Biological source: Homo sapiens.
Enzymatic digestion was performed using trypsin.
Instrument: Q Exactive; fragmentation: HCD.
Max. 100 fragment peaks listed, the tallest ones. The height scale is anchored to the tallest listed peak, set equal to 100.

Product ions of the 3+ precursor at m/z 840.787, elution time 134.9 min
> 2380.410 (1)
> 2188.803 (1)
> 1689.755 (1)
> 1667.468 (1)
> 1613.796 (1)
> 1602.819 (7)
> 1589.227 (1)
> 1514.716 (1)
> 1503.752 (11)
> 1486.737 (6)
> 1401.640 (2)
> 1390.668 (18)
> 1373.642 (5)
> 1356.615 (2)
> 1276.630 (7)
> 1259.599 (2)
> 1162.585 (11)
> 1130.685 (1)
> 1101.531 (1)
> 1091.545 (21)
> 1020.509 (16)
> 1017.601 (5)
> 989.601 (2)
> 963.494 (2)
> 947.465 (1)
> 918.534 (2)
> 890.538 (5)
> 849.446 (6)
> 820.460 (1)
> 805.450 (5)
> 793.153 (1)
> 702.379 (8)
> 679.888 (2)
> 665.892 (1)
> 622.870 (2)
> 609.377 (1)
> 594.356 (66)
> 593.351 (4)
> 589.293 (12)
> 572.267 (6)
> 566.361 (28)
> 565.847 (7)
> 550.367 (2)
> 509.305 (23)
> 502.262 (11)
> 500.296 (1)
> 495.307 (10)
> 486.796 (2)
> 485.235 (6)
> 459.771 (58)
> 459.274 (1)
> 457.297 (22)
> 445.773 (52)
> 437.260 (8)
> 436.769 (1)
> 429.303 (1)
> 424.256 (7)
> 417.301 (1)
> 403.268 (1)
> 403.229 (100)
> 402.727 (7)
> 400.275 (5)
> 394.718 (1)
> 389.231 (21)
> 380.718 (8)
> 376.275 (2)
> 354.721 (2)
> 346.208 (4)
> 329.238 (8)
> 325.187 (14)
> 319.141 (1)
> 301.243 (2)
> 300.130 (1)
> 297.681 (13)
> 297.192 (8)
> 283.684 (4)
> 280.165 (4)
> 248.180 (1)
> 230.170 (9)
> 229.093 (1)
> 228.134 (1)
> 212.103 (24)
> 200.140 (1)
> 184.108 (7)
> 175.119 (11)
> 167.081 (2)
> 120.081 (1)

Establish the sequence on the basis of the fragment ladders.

The uncharged mass of the precursor at m/z 840.787 (3+) is 2519.339 Da.

In the y series, reading runs from the C-terminus and begins at water plus a proton (19.018):
y1 175.119: +156.101 = R
y 502.262: +327.143 = a gap that this step does not resolve
y 589.293: +87.031 = S
y 702.379: +113.086 = L/I
y 849.446: +147.067 = F
y 963.494: +114.048 = N
y 1020.509: +57.015 = G
y 1091.545: +71.036 = A
y 1162.585: +71.040 = A
y 1276.630: +114.045 = N
y 1390.668: +114.038 = N
y 1503.752: +113.084 = L/I
y 1602.819: +99.067 = V
Gap between the last y ion and the whole peptide (MH+): 917.53 = a gap that this step does not resolve

b ions: N-terminus first, starting mass one proton (1.007):
b1 329.238: +328.231 = V with the terminal +229.16
b2 400.275: +71.037 = A
b3 457.297: +57.022 = G
b4 594.356: +137.059 = H
b6 805.450: +211.094 = a gap (could be N + P, in either order)
b7 918.534: +113.084 = L/I
b8 1017.601: +99.067 = V
b9 1130.685: +113.084 = L/I

Partial sequence: [TMT6plex]-VAGH[gap 211.094]LVLNNAAGNFLS[gap 327.143]R. L is written for L/I.

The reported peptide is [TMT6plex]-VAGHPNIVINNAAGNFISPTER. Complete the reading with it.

PN accounts for the 211.094 gap (calc. 211.096).
PTE accounts for the 327.143 gap (calc. 327.143).
The whole peptide comes to 2519.345 Da, against 2519.339 measured.

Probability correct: 99%
Fragment matches: y1 = 175.12, y4 = 502.26, y5 = 589.29, y6 = 702.38, y7 = 849.45, y8 = 963.49, y9 = 1020.51, y10 = 1091.55, y11 = 1162.59, y12 = 1276.63, y13 = 1390.67, y14 = 1503.75, y15 = 1602.82, b1 = 329.24, b2 = 400.28, b3 = 457.30, b4 = 594.36, b4++ = 297.68, b5++ = 346.21, b6 = 805.45, b6++ = 403.23, b7 = 918.53, b7++ = 459.77, b8 = 1017.60, b8++ = 509.31, b9 = 1130.69, b9++ = 565.85, b10++ = 622.87, b11++ = 679.89, y4-NH3 = 485.24, y5-NH3 = 572.27, y12-NH3 = 1259.60, y13-NH3 = 1373.64, y14-NH3 = 1486.74, b6-NH3++ = 394.72, b8-H2O++ = 500.30, a1 = 301.24, a3 = 429.30, a4 = 566.36, a7 = 890.54, internal PN-CO = 184.11, internal NI-CO = 200.14, internal PN = 212.10, internal NI = 228.13, internal NN = 229.09, internal NNA = 300.13, internal GNF = 319.14, internal PNI = 325.19, internal PNIV = 424.26, F immonium = 120.08, whole tag = 230.17